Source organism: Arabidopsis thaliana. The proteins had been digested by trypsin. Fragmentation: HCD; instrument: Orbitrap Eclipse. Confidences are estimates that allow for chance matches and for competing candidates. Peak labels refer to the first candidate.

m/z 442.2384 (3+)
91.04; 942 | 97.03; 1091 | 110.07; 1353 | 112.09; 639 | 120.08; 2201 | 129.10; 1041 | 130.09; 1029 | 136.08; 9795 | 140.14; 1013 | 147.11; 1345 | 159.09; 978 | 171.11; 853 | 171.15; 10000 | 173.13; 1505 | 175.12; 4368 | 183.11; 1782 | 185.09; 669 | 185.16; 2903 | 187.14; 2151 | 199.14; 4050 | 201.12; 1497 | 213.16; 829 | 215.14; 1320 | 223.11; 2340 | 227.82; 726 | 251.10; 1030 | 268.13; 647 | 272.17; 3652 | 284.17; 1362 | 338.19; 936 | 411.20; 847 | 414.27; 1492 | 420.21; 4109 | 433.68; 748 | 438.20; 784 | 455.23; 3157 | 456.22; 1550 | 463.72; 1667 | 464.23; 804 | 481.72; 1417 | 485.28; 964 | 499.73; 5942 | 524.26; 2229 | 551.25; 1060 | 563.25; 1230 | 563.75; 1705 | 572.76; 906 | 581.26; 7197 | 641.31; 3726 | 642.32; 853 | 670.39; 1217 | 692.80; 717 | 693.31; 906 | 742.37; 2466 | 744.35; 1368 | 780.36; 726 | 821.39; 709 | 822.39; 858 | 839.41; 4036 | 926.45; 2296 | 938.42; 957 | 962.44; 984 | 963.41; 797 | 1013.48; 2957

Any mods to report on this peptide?
Negative.

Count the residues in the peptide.
Peptide length = 12 residues.

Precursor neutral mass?
Using (m/z − 1.00728) × 3, the mass is 1323.693 Da.

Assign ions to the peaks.
| m/z | ion |
|---|---|
| 147.11 | y1 +K |
| 284.17 | y2 +H |
| 455.23 | y4 +GN |
| 641.31 | y5 +W |
| 742.37 | y6 +T |
| 839.41 | y7 +P |
| 420.21 | y7 2+ |
| 926.45 | y8 +S |
| 463.72 | y8 2+ |
| 1013.48 | y9 +S |
| 199.14 | b2 +VV |
| 129.10 | y1-H2O |
| 130.09 | y1-NH3 |
| 822.39 | y7-NH3 |
| 411.20 | y7-H2O 2+ |
| 171.15 | a2 |
| 693.31 | PTWGNH internal |
| 110.07 | imm. H |
| 159.09 | imm. W |

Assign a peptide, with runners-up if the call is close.
VVISSPTWGNHK, firm

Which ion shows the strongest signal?
The peak at m/z 171.15 belongs to a2, i.e. the first 2 residues (VV), charge 1+, minus CO.

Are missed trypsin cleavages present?
No site was missed.

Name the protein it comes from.
Aspartate aminotransferase, chloroplastic (ASP5, P46248), residues 174 to 185; the same sequence is also encoded elsewhere (other genes: 2).